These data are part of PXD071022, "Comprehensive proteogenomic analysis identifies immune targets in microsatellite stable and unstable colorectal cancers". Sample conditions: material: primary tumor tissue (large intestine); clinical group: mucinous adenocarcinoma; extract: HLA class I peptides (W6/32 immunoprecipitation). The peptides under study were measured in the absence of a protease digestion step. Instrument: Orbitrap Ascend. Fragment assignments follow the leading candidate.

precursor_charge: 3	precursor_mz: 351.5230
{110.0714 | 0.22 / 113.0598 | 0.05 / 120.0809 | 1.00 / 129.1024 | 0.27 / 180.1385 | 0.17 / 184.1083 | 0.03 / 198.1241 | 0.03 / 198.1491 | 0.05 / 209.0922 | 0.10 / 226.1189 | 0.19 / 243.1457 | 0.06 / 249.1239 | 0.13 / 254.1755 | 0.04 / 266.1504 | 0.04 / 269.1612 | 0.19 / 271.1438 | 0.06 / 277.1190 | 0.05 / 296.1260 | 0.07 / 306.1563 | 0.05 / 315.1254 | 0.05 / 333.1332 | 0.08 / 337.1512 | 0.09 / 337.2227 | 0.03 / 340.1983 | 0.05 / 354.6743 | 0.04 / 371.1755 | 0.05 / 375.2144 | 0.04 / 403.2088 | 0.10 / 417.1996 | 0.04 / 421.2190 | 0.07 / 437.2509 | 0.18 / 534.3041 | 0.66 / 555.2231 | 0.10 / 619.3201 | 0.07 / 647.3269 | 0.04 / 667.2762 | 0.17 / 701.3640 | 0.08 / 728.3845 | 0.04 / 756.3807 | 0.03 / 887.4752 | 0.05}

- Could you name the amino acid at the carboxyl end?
  Leucine or isoleucine, L/I.

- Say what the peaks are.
  110.0714 [immonium H] | 120.0809 [immonium F] | 243.1457 [int. NK] | 249.1239 [a2] | 266.1504 [int. PPA] | 269.1612 [y2] | 277.1190 [b2] | 306.1563 [int. PAH] | 340.1983 [y3] | 403.2088 [int. PPAH] | 437.2509 [y4] | 534.3041 [y5] | 887.4752 [y8-18]

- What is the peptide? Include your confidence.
  FENKPPAHI [99%]

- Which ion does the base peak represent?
  The ion immonium F accounts for m/z 120.0809: the immonium ion of phenylalanine.

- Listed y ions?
  y2, y3, y4 and y5.